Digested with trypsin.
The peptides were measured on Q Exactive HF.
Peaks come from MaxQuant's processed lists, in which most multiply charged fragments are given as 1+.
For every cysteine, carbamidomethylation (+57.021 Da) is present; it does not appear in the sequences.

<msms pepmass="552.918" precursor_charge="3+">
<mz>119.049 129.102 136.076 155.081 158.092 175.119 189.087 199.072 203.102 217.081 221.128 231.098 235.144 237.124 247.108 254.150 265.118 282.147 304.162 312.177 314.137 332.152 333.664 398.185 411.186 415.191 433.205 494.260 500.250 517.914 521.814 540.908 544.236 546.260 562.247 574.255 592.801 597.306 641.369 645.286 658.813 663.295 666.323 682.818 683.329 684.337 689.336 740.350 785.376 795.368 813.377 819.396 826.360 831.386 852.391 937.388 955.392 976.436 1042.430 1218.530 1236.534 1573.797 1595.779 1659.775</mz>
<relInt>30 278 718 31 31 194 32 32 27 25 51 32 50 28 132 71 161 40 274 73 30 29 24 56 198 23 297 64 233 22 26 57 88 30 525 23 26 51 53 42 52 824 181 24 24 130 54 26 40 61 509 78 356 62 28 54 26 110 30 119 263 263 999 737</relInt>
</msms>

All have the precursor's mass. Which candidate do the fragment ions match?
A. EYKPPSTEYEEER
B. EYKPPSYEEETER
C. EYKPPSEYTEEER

(C)

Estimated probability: 0.99
Matched peaks:
- y5, 663.295
- imm. Y, 136.076
- y4, 562.247
- b7-H2O, 813.377
- y6, 826.360
- y3, 433.205
- y2, 304.162
- y10, 1236.534
- b4-H2O, 500.250
- internal-PPSE, 411.186
- y1, 175.119
- a2, 265.118
- b6-H2O, 684.337
- y10-H2O, 1218.530
- b8-H2O, 976.436
- y4-H2O, 544.236
- b7, 831.386
- y7-H2O, 937.388
- b5-H2O, 597.306
- y5-H2O, 645.286
- internal-PPS, 282.147
- internal-SE-H2O, 199.072
- internal-TE, 231.098
- internal-SE-CO, 189.087
- y1-NH3, 158.092
- y8, 1042.430
- internal-PSE, 314.137
- y5^2+, 332.152
- internal-TE-CO, 203.102
- y7, 955.392
- internal-SE, 217.081
- y11^2+, 682.818
- internal-PPSEY, 574.255
- y3-H2O, 415.191